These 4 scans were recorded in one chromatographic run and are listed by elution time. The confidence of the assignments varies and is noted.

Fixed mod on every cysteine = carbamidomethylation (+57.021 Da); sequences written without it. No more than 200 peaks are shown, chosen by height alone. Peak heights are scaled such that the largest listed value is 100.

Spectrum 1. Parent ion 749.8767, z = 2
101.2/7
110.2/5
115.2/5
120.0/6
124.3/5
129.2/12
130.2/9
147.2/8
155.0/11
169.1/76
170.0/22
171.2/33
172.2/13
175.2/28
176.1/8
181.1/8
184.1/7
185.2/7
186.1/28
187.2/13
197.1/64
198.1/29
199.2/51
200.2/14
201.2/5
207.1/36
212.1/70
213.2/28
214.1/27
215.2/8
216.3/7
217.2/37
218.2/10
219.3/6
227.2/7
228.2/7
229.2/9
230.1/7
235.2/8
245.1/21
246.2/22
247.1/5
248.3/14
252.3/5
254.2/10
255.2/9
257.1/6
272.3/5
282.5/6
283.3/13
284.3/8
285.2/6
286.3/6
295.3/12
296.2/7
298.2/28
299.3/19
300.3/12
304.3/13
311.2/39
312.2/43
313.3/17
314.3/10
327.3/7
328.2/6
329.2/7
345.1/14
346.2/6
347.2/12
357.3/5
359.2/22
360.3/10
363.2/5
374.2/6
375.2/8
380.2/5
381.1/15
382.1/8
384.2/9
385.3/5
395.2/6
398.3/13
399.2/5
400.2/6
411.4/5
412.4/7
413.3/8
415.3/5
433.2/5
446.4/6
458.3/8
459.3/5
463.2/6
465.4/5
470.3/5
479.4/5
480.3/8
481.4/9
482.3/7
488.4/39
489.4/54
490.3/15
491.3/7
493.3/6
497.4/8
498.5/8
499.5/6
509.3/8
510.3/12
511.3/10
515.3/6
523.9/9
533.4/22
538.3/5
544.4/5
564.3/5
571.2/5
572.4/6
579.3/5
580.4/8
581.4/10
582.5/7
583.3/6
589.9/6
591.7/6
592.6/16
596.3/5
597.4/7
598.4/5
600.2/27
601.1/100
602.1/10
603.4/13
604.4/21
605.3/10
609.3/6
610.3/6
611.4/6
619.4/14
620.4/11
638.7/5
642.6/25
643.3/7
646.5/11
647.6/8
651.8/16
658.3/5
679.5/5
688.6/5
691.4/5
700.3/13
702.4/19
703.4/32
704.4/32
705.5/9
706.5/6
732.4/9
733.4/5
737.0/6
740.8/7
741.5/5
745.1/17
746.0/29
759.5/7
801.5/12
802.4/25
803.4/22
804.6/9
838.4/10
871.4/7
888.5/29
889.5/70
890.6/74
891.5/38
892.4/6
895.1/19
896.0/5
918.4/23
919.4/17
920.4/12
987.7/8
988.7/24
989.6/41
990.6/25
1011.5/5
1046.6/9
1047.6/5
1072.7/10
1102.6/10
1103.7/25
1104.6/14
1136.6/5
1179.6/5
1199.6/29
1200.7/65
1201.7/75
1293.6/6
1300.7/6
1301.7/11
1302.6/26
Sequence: unidentified
Observed mass: 1497.739 Da

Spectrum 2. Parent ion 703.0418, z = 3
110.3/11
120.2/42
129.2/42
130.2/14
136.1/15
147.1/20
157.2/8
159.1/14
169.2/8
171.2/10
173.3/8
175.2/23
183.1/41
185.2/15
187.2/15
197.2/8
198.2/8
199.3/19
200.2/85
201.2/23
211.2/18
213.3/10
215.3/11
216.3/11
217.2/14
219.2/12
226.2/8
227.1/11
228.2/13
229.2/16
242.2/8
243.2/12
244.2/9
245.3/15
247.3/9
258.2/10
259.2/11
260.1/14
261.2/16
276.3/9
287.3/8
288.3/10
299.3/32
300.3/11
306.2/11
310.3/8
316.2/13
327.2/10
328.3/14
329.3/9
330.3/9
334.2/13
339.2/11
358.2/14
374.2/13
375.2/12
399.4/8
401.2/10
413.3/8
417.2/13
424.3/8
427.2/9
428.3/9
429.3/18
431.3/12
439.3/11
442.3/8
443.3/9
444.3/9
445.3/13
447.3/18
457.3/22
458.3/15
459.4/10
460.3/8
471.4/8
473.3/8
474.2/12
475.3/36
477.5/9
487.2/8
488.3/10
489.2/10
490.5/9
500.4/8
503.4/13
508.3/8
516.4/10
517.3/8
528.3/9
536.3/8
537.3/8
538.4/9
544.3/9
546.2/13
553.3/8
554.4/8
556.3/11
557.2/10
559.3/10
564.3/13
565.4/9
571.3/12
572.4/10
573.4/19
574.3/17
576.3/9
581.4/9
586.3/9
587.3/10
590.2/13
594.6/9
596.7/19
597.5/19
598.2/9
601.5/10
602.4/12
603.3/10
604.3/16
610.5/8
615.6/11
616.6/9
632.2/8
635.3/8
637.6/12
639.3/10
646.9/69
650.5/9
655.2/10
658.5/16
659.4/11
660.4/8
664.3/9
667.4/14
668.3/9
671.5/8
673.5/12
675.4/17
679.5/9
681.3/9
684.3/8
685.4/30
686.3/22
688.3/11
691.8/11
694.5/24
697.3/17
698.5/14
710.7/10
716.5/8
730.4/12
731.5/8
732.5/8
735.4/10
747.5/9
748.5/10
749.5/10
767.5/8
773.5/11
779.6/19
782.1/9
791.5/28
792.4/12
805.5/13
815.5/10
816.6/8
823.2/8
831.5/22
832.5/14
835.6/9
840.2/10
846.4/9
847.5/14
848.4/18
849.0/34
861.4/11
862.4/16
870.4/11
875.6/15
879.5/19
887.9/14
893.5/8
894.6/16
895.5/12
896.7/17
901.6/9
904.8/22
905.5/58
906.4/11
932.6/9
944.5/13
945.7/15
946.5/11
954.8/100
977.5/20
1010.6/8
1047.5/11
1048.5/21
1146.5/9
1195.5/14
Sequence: unidentified
Observed mass: 2106.104 Da

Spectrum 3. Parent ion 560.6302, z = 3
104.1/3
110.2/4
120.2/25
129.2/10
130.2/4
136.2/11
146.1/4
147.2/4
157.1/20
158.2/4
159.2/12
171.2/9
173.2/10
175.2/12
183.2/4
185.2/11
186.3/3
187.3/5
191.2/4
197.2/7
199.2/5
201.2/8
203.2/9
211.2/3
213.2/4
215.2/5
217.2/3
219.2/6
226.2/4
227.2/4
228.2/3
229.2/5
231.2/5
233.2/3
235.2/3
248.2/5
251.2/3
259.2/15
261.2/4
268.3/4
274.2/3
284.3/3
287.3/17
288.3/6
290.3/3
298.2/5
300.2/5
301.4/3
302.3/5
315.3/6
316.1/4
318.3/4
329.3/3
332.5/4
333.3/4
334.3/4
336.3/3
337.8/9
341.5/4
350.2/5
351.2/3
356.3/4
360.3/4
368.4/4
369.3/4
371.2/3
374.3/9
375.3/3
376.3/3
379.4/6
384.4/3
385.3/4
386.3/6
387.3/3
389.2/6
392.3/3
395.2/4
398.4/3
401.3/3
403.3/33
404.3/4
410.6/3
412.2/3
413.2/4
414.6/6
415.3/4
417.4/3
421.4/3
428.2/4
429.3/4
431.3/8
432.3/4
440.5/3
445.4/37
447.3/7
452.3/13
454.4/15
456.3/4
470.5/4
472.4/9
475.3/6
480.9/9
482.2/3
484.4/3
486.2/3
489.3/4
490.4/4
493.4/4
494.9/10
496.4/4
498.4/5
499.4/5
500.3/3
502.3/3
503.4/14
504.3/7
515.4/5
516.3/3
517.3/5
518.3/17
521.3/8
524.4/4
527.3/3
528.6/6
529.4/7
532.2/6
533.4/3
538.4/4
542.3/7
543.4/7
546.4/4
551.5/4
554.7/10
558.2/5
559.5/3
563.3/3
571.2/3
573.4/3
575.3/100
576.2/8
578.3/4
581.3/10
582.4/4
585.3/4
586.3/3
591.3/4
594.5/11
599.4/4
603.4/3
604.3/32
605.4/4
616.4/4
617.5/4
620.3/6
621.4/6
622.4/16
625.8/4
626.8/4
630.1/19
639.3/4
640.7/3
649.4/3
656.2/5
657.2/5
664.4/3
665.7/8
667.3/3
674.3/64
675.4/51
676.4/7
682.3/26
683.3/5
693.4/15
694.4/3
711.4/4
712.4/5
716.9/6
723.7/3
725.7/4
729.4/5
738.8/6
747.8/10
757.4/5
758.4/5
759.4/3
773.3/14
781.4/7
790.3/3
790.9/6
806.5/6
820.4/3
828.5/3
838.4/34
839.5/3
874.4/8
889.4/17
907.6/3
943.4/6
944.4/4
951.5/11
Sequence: EFGQGRMTLTEIVAK
Confidence in the match: 40%
Observed mass: 1678.869 Da
Peak labels: Imm-F (120.2), y1-H2O (129.2), y3^2+ (159.2), b8-H2O^2+ (445.4), b8^2+ (454.4), y9^2+ (503.4), p-H2O^3+ (554.7), y10^2+ (581.3), y12^2+ (674.3), b12^2+ (682.3), y7 (773.3), y8 (874.4), b8-H2O (889.4)

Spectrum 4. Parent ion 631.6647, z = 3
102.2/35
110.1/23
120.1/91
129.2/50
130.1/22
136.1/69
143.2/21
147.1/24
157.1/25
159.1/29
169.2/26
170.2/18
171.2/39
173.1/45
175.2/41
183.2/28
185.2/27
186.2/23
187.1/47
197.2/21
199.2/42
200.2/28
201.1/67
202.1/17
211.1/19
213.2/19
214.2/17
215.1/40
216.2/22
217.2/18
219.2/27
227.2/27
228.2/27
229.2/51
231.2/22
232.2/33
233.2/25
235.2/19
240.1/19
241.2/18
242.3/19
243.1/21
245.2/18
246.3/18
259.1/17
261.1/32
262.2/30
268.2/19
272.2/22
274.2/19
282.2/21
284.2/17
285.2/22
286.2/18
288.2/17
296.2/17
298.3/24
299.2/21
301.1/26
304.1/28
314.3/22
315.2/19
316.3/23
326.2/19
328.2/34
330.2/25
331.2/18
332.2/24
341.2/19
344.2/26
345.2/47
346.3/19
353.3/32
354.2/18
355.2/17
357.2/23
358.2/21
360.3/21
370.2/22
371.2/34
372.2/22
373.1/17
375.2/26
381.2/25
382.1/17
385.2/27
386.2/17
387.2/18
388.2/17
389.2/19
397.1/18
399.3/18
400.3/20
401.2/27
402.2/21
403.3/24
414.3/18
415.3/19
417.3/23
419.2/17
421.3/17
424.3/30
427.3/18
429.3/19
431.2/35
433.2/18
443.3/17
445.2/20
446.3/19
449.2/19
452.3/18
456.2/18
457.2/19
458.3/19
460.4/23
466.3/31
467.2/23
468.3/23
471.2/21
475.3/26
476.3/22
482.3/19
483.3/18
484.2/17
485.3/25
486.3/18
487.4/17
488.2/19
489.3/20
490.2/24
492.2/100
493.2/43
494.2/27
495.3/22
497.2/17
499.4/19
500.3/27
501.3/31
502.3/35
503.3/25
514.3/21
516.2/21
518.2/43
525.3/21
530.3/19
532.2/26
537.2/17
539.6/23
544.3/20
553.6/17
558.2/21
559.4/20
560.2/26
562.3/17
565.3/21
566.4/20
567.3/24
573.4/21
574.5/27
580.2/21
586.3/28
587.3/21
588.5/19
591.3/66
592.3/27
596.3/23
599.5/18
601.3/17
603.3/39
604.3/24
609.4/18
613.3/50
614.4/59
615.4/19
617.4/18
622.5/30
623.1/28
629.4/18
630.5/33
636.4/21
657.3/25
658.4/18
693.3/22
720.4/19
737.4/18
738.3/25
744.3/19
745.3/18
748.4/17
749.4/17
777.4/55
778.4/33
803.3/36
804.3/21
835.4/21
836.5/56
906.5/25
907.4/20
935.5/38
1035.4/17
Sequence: not identified
Observed mass: 1891.972 Da

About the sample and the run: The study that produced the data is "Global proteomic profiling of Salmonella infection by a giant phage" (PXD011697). Source species: Salmonella phage SPN3US. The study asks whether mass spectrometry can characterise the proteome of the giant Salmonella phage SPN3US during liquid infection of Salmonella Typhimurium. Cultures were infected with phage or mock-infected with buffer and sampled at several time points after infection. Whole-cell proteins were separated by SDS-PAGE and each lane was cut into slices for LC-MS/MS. Experimental condition: material: cells; medium: M9CA medium with glucose. Cleaved with trypsin. Instrument: Orbitrap Fusion Lumos. MS2 resolution: low (0.5 m/z tolerance).